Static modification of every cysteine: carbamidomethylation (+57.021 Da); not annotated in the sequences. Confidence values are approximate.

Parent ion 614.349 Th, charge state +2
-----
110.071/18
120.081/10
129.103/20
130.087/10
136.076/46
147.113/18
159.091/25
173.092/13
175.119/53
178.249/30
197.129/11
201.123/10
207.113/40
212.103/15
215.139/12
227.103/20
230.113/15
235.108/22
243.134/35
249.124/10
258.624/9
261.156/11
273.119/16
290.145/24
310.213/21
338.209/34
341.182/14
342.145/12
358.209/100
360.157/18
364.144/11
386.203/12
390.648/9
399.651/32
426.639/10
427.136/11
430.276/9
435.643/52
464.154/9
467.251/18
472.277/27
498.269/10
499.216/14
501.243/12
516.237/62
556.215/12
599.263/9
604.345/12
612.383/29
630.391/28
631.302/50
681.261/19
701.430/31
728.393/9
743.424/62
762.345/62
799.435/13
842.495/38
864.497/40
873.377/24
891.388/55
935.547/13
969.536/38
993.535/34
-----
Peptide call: ASNLVMGPLLGR, probability 90%
Mods: none | Molecular formula: C53H94N16O15S | Calculated monoisotopic mass: 1226.6805 Da | Explained intensity: 20% | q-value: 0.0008 | Residues whose order the peaks leave open: A1-N3, G7-G11
Fragment assignments:
| m/z | ion |
|---|---|
| 175.12 | y1 |
| 612.38 | y6 |
| 743.42 | y7 |
| 842.50 | y8 |
| 273.12 | b3 |
| 386.20 | b4 |
| 358.21 | a4 |
Probable co-eluting peptide: AYEYASLLAAR (2+), giving b2 235.11, y4 430.28, y6 630.39, y7 701.43, y8 864.50, y9 993.54

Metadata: Sample organism: Moorella thermoacetica ATCC 39073. Conditions of this sample: strain: ATCC 39073. Digest: trypsin. Instrument and fragmentation method: Orbitrap Fusion Lumos, HCD.